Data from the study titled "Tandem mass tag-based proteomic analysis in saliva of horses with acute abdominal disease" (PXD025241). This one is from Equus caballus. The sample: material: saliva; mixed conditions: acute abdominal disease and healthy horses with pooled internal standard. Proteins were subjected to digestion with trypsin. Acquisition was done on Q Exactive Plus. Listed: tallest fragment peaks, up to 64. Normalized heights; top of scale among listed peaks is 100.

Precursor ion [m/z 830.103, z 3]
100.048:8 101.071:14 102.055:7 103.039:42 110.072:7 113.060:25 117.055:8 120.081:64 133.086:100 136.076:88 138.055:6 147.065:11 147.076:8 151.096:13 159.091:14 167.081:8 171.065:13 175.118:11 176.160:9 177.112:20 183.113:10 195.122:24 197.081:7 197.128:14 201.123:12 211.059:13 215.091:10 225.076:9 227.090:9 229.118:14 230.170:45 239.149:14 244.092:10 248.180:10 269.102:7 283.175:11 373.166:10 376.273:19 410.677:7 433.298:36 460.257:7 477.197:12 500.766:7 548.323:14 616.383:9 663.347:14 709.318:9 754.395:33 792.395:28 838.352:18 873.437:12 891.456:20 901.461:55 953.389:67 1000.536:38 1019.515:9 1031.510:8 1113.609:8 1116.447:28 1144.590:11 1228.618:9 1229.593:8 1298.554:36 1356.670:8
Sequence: [+229.1629]-TEFFFVIDQLQVEDDGK[+229.1629]
Match confidence: very high, 99%
Monoisotopic mass: 2487.2939 Da
Share of listed intensity explained: 34%
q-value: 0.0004
Taxon: Equus caballus
Measured neutral mass: 2487.287 Da
Order not fixed by the main ion series: T1-E2, D8-L10
Annotated peaks: y1 (376.273) | y2 (433.298) | y3 (548.323) | y4 (663.347) | y5 (792.395) | y6 (891.456) | y7 (1019.515) | b2 (460.257) | b4 (754.395) | b5 (901.461) | b6 (1000.536) | b7 (1113.609) | y6-H2O (873.437) | immonium Q (101.071) | immonium E (102.055) | immonium F (120.081) | whole tag (230.170)